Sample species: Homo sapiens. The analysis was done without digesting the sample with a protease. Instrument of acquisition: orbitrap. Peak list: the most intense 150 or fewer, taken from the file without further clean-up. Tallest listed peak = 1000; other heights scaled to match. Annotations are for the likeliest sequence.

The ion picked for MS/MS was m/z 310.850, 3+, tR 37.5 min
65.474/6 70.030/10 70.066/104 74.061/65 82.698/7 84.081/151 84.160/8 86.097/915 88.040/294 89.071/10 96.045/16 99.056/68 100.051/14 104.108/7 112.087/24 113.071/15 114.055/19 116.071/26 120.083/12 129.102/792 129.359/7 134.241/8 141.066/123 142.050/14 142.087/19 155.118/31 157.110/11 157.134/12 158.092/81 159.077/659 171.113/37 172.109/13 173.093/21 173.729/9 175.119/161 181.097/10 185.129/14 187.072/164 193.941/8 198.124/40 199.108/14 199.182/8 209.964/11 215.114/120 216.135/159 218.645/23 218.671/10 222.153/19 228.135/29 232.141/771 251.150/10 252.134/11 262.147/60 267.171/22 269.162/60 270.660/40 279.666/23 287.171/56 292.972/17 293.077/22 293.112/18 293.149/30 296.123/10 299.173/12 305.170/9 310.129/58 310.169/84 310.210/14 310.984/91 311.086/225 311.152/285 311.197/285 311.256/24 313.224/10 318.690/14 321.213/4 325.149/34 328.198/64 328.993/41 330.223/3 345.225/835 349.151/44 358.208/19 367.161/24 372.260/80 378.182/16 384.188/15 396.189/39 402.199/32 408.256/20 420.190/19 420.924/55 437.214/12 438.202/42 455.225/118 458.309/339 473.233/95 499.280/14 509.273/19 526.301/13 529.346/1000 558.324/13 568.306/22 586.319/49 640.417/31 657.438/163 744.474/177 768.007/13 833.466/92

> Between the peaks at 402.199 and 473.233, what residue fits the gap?
The two peaks differ by 71.034; this matches alanine (A), residue mass 71.037.

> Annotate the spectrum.
175.119 is y1 +R | 232.141 is y2 +G | 345.225 is y3 +L | 458.309 is y4 +L | 529.346 is y5 +A | 657.438 is y6 +K | 744.474 is y7 +S | 408.256 is y8^2 +A | 187.072 is b2 +DA | 402.199 is b4 +SK | 473.233 is b5 +A | 586.319 is b6 +L | 157.110 is y1-H2O | 158.092 is y1-NH3 | 215.114 is y2-NH3 | 328.198 is y3-NH3 | 640.417 is y6-NH3 | 384.188 is b4-H2O | 455.225 is b5-H2O | 568.306 is b6-H2O | 88.040 is a1 | 159.077 is a2 | 558.324 is a6 | 157.134 is int. AL-CO | 171.113 is int. LG | 185.129 is int. AL | 198.124 is int. SK-H2O | 216.135 is int. SK | 269.162 is int. ASK-H2O | 287.171 is int. ASK | 313.224 is int. KAL | 358.208 is int. ASKA | 84.081 is imm K-NH3 | 86.097 is imm L/I | 112.087 is imm R-NH3

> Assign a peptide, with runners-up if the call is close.
DASKALLGR
ID confidence: 0.99